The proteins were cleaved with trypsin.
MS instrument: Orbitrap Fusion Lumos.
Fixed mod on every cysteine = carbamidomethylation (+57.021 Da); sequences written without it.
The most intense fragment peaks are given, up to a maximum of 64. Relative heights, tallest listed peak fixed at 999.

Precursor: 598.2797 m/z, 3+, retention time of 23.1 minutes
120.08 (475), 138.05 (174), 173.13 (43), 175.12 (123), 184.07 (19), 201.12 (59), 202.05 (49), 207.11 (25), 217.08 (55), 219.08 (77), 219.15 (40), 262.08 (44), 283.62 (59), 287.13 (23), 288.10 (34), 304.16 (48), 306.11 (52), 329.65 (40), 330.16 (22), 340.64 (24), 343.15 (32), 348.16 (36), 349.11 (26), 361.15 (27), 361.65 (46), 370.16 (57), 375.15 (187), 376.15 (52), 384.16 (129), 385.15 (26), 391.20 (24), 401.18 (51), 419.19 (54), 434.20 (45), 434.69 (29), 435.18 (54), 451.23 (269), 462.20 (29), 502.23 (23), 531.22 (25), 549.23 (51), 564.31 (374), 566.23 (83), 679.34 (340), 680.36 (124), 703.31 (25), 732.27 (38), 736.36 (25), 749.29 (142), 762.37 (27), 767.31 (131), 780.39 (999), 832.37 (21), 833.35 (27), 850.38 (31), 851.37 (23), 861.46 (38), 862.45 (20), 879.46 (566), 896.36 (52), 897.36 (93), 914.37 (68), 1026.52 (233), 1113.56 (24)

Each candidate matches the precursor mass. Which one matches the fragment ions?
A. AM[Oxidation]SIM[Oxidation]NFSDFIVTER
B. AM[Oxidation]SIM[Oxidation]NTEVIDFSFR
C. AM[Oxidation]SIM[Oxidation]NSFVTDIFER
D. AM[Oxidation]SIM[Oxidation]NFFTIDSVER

Pick C, AM[Oxidation]SIM[Oxidation]NSFVTDIFER.

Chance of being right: 0.99
Ions assigned: 120.08 immonium F, 173.13 int SI-CO, 175.12 y1+, 201.12 int SI, 217.08 int TD, 219.08 b2+, 262.08 int M[Oxidation]N, 287.13 y2-NH3+, 288.10 b3-H2O+, 304.16 y2+, 306.11 b3+, 348.16 int M[Oxidation]SI, 349.11 int M[Oxidation]NS, 391.20 a4+, 401.18 b4-H2O+, 419.19 b4+, 434.20 y3-NH3+, 451.23 y3+, 462.20 int SIM[Oxidation]N, 502.23 b5-CH4SO+, 564.31 y4+, 566.23 b5+, 679.34 y5+, 703.31 b7-CH4SO+, 749.29 b7-H2O+, 762.37 y6-H2O+, 767.31 b7+, 780.39 y6+, 879.46 y7+, 896.36 b8-H2O+, 914.37 b8+, 1026.52 y8+, 1113.56 y9+